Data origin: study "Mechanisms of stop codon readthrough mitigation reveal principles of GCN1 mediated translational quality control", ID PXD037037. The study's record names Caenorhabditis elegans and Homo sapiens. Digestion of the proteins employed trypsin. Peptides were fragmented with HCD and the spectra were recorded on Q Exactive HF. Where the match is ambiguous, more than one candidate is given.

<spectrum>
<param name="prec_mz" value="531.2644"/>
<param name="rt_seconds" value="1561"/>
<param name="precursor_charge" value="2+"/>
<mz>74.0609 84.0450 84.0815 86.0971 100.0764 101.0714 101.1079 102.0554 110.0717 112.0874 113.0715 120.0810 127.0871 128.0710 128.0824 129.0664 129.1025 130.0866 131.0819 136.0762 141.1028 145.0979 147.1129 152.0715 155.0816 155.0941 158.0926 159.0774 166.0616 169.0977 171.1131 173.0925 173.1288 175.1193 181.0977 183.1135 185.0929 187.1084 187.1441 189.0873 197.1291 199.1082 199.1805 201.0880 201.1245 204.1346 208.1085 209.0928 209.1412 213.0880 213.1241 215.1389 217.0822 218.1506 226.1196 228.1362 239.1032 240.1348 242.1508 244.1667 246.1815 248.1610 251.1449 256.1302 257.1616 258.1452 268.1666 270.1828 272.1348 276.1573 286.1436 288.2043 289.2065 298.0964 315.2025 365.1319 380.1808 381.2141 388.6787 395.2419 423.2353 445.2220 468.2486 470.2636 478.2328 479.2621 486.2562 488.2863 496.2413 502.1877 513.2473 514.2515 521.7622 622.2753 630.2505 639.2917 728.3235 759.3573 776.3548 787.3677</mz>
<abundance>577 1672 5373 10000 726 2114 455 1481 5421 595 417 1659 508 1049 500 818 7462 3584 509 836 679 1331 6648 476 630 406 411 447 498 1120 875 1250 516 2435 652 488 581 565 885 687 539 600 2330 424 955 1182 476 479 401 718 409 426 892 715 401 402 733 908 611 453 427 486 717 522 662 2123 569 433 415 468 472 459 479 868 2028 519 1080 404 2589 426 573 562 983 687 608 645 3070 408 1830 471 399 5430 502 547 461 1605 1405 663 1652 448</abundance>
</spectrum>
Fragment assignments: 147.1129 y1 | 479.2621 y4 | 240.1348 y4++ | 639.2917 y5 | 776.3548 y6 | 388.6787 y6++ | 445.2220 y7++ | 173.0925 b2 | 423.2353 b4 | 129.1025 y1-H2O | 130.0866 y1-NH3 | 257.1616 y2-H2O | 258.1452 y2-NH3 | 155.0816 b2-H2O | 268.1666 b3-H2O | 622.2753 b6-H2O | 145.0979 a2 | 395.2419 a4 | 502.1877 internal HC(+57.02)GF | 74.0609 Imm-T | 84.0450 Imm-Q-NH3 | 84.0815 Imm-K-NH3 | 86.0971 Imm-L/I | 101.0714 Imm-Q | 101.1079 Imm-K | 110.0717 Imm-H | 120.0810 Imm-F
Best match: ATIHC(+57.02)GFQK 0.99
Modifications: carbamidomethylation on C5; Chemical formula: C46H72N14O13S; Error: +1.7 ppm; Intensity explained: 51%; Bonds covered: 5 of 8; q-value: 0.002; From protein: TransThyretin-Related family domain (ttr-34, A3FPK9); Order not shown by the fragments: A1-T2, G6-Q8